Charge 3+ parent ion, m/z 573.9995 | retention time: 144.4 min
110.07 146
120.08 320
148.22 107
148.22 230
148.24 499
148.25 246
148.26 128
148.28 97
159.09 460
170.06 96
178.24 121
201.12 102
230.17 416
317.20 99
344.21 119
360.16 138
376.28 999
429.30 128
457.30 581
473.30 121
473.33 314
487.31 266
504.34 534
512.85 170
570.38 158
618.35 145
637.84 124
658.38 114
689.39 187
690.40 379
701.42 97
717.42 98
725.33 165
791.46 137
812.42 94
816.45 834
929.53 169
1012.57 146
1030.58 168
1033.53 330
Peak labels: y1 376.28, y2 504.34, y4 791.46, b1 344.21, b2 457.30, b4 701.42, b5 816.45, b6 929.53, b7 1030.58, y2-NH3 487.31, b7-H2O 1012.57, a2 429.30, int(PFD) 360.16, imm. F 120.08, imm. W 159.09, tag ion 230.17
Ranking: {"[TMT6plex]-NLPFDLTWQK[TMT6plex]": "99%"}
Modified residues: a TMT 6/10/11-plex tag on the N-terminus and a TMT 6/10/11-plex tag on K10
Stretches of unproven order: P3-F4

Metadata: organism=Felis catus. Cleaved with trypsin. Run on Orbitrap Fusion Lumos.